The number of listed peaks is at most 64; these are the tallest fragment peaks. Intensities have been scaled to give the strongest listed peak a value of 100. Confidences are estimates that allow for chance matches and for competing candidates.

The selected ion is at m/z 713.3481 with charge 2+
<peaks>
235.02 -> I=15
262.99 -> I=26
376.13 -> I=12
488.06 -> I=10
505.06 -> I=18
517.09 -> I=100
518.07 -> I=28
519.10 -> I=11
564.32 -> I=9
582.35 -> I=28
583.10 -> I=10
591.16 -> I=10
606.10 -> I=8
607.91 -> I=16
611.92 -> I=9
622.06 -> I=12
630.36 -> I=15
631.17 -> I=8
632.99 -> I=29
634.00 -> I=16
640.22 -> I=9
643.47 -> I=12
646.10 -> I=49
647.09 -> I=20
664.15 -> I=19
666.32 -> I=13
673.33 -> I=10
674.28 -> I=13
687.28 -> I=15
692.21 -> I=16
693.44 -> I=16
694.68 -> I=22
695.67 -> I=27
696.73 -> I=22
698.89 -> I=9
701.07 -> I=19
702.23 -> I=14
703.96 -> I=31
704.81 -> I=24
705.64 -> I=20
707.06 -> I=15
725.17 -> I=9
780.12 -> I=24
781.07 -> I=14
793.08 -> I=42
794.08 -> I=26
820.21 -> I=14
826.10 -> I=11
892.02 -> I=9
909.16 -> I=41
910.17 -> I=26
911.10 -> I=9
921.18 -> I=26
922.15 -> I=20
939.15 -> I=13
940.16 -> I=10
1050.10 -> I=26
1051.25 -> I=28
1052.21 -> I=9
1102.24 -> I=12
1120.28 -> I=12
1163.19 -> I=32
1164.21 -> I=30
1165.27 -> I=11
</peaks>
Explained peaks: 517.09 = y5 | 646.10 = y6 +E | 793.08 = y7 +F | 921.18 = y8 +Q | 1050.10 = y9 +E | 1163.19 = y10 +I | 262.99 = b2 +VY | 376.13 = b3 +I | 505.06 = b4 +E | 632.99 = b5 +Q | 780.12 = b6 +F | 909.16 = b7 +E | 235.02 = a2 | 703.96 = parent-H2O++ | 518.07 = y5 iso1 | 647.09 = y6 iso1 | 781.07 = b6 iso1 | 794.08 = y7 iso1 | 910.17 = b7 iso1
Proposed peptide: VYIEQFEPDASK [firm, 99%]
Modifications: none; Chemical formula: C65H96N14O22; Calculated mass: 1424.6824 Da; Intensity explained: 47%; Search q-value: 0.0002

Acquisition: Proteolysis: trypsin. Fragmentation was carried out by CID. Low-resolution MS/MS; allow 0.5 m/z on fragment masses.